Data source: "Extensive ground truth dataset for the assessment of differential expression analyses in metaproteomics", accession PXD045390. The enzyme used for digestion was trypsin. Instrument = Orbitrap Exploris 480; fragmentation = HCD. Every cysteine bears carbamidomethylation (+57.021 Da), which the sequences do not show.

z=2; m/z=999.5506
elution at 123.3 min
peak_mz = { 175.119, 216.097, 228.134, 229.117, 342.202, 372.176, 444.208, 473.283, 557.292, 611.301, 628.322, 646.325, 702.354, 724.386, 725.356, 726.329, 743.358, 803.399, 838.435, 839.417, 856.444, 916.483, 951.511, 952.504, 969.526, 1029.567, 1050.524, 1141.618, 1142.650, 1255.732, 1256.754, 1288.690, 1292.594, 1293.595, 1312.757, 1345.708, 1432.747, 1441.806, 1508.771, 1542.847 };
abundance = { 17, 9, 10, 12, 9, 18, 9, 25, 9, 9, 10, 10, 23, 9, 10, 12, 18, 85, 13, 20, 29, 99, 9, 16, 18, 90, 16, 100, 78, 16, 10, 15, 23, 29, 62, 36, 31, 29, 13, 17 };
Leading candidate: LDINTEGLLLLTNDGGLAR [99%]
Mods: none; Precursor error: +3.7 ppm; Bonds covered: 13 of 18; Measured neutral mass: 1997.087 Da; Order not shown by the fragments: L1-D2, N13-D14, G15-A18
Assigned peaks:
y1: 175.119
y5: 473.283
y7: 702.354
y8: 803.399
y9: 916.483
y10: 1029.567
y11: 1142.650
y12: 1255.732
y13: 1312.757
y14: 1441.806
y15: 1542.847
b2: 229.117
b3: 342.202
b5: 557.292
b7: 743.358
b8: 856.444
b9: 969.526
b7-NH3: 726.329
b8-H2O: 838.435
b8-NH3: 839.417
b9-H2O: 951.511
b9-NH3: 952.504
b14-NH3: 1508.771
int NT: 216.097
int IN: 228.134
int DINT: 444.208